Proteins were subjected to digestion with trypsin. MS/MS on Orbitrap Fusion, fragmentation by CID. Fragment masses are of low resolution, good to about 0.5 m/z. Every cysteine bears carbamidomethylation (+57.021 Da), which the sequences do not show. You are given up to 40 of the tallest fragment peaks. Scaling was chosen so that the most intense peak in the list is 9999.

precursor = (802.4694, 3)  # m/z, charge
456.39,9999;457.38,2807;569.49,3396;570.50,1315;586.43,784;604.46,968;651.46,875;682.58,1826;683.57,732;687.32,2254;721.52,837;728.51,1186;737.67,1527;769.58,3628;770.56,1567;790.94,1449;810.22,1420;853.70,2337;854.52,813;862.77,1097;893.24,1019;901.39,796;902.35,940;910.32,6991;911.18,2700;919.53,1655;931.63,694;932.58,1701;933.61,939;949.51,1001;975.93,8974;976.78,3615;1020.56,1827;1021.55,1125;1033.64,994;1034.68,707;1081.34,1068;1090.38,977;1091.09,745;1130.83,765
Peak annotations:
- 456.39: y4
- 569.49: y5 +L
- 682.58: y6 +L
- 769.58: y7 +S
- 932.58: y8 +Y
- 1033.64: y9 +T
- 901.39: y17++
- 1090.38: y20++ +YTL
- 604.46: b5
- 949.51: b8 +TDE
- 1020.56: b9 +A
- 651.46: b12++ +PAL
- 737.67: b14++ +AT
- 862.77: b16++ +YS
- 975.93: b18++ +LL
- 931.63: b8-H2O
- 810.22: b15-H2O++
- 853.70: b16-H2O++
- 910.32: b17-H2O++
- 457.38: y4 isotope
- 570.50: y5 isotope
- 683.57: y6 isotope
- 770.56: y7 isotope
- 933.61: y8 isotope
- 1021.55: b9 isotope
- 1034.68: y9 isotope
Potential peptides: {"IIYTLTDEAPALATYSLLPIVK": "90%"}
Modified residues: none
Monoisotopic mass: 2404.3505 Da
Explained intensity: 75%
Measured neutral mass: 2404.386 Da